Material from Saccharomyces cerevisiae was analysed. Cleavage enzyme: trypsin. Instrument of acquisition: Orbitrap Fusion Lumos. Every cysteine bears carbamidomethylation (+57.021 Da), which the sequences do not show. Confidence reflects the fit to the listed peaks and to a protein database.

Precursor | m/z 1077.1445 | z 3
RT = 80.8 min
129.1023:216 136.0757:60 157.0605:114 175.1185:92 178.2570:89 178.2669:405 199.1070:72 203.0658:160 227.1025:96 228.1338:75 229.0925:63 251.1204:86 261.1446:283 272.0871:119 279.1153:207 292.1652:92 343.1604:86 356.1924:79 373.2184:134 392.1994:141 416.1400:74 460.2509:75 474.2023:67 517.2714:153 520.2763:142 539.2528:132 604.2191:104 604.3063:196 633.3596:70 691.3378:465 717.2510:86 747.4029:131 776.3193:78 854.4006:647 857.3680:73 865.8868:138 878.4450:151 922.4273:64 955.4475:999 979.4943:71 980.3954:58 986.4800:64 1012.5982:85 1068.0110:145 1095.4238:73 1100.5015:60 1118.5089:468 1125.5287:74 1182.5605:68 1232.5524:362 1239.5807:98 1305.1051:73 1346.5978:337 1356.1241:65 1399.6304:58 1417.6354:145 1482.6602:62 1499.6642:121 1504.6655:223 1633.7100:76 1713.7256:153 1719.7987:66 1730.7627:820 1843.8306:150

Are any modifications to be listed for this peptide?
No, nothing to report.

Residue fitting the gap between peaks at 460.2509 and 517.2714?
The step is 57.0205; glycine (G) has residue mass 57.0215 and matches it.

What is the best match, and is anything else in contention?
SDSSGSTMNLDYKLPESANNYTYSSGSPTR (high)

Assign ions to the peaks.
mz,ion
955.45,y9
1730.76,y16
854.40,y8
1118.51,y10
691.34,y7
1232.55,y11
1346.60,y12
1504.67,y14
604.31,y6
203.07,b2
1713.73,y16-NH3
517.27,y5
1843.83,y17
1068.01,y19 2+
1417.64,y13
520.28,LDYK internal
865.89,y16 2+
373.22,y3
1499.66,b14
272.09,b3-H2O
604.22,b7-H2O
227.10,PE internal
292.17,YK internal
175.12,y1
343.16,NLD internal
356.19,y3-NH3
1633.71,y15
460.25,y4
228.13,NL internal
416.14,b5-H2O
1125.53,y20 2+
1095.42,b11
857.37,y16-NH3 2+
199.11,PT internal
474.20,MNLD internal
986.48,y18 2+
922.43,y17 2+
229.09,NN internal
1100.50,y10-H2O
136.08,Imm-Y
1399.63,y13-H2O
980.40,b10

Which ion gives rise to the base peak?
m/z 955.4475: y9, the last 9 residues (TYSSGSPTR), charge 1+.

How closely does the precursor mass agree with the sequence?
The error is -1.1 ppm relative to the theoretical m/z of 1077.1457.